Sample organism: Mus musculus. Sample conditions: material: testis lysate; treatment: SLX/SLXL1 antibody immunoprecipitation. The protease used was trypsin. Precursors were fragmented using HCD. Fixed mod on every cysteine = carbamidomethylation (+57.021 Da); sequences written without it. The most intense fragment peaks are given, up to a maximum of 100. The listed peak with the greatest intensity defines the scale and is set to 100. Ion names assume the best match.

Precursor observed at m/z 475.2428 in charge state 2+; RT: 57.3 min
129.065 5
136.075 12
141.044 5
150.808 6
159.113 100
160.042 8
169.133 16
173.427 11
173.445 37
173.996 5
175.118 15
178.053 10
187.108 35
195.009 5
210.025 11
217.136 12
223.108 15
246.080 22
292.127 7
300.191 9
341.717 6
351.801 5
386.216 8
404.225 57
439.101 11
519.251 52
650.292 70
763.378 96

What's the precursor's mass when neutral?
By the relation M = (m/z − 1.00728) × 2, M is 948.471 Da.

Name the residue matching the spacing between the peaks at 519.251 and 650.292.
Here the gap is 131.041, a match for methionine (M) with its residue mass of 131.040.

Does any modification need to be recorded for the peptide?
No, nothing to report.

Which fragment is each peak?
175.118 → y1
404.225 → y4
519.251 → y5
650.292 → y6
763.378 → y7
187.108 → b2
300.191 → b3
386.216 → y4-H2O
159.113 → a2

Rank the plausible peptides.
SVLMDASAR
P(correct): 0.99
Alternative assignments: none close

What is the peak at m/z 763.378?
m/z: 763.378 | Ion: y7 | Description: the last 7 residues (LMDASAR), charge 1+

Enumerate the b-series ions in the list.
b2 and b3.

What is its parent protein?
E3 ubiquitin-protein ligase HERC2 (Herc2, Q4U2R1), residues 1746 to 1754; number of other genes with the same peptide: 1.